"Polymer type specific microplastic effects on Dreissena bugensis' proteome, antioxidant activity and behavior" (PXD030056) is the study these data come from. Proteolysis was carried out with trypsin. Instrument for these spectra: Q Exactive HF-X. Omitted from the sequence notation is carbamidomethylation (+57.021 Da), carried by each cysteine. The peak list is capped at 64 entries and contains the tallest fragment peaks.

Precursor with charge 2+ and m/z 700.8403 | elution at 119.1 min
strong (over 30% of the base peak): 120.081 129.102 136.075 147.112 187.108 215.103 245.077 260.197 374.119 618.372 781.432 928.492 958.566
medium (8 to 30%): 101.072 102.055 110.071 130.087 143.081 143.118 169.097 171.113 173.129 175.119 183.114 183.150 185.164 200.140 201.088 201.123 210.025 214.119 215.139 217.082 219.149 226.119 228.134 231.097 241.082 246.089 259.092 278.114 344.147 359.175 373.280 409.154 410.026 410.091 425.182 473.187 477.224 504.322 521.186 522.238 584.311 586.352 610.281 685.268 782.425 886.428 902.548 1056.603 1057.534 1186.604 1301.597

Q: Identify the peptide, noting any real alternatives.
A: VDEEFYNMIIK (prob. 99%)

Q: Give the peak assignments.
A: 102.055 immonium E; 120.081 immonium F; 129.102 y1-H2O+; 130.087 y1-NH3+; 136.075 immonium Y; 147.112 y1+; 187.108 a2+; 215.103 b2+; 217.082 internal DE-CO; 231.097 internal EE-CO; 241.082 internal EE-H2O; 245.077 internal DE; 246.089 internal NM; 259.092 internal EE; 260.197 y2+; 278.114 internal YN; 344.147 b3+; 359.175 internal NMI; 373.280 y3+; 374.119 internal DEE; 409.154 internal YNM; 425.182 internal FYN; 473.187 b4+; 504.322 y4+; 521.186 internal DEEF; 522.238 internal YNMI; 618.372 y5+; 781.432 y6+; 928.492 y7+; 1057.534 y8+; 1186.604 y9+; 1301.597 y10+

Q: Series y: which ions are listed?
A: y1, y2, y3, y4, y5, y6, y7, y8, y9 and y10.

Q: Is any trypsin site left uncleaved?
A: No.